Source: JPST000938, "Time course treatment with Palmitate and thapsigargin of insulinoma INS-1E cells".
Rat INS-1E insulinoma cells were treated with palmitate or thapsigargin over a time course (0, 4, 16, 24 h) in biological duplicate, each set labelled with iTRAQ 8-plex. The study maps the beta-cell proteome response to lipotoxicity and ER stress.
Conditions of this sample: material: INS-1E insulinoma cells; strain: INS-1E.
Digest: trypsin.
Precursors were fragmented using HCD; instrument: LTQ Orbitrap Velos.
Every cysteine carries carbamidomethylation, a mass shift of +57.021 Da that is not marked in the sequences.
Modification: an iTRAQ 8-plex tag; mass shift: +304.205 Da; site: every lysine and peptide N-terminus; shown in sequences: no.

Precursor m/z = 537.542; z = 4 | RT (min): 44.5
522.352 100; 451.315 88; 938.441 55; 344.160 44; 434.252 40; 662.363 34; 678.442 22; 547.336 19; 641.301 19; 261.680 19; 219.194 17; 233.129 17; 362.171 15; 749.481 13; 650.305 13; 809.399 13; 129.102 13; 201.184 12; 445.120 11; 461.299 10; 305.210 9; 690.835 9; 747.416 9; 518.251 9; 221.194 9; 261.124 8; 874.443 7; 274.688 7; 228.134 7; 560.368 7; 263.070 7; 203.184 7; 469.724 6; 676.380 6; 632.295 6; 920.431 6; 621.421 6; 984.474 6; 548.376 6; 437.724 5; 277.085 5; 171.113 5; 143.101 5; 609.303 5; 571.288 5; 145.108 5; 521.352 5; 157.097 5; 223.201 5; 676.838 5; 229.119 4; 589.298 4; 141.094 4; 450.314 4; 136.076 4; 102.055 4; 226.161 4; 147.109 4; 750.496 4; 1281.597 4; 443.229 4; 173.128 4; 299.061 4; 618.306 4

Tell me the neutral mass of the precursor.
In daltons, 2146.139, from (m/z − 1.00728) × 4.

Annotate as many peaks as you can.
y1 at 451.32 | y1^2 at 226.16 | y2 at 522.35 | y2^2 at 261.68 | y3 at 621.42 | y4 at 678.44 | y5 at 749.48 | b1 at 434.25 | b2 at 547.34 | b3 at 662.36 | b4 at 809.40 | b5 at 938.44 | b5-CH4SO at 874.44 | b5-H2O at 920.43 | b8-H2O at 1281.60 | int(GV-CO) at 129.10 | int(GV) at 157.10 | int(VA) at 171.11 | int(VAG) at 228.13 | int(LD) at 229.12 | int(PY-CO) at 233.13 | int(PY) at 261.12 | int(DM(ox)) at 263.07 | int(M(ox)E) at 277.09 | int(PYT-H2O) at 344.16 | int(PYT) at 362.17 | int(PYTVAG) at 589.30 | immonium E at 102.06 | immonium Y at 136.08 | cleaved tag at 305.21 | y5 isotope at 750.50

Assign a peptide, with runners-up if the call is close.
1. ELDM(ox)EPYTVAGVAK: 99%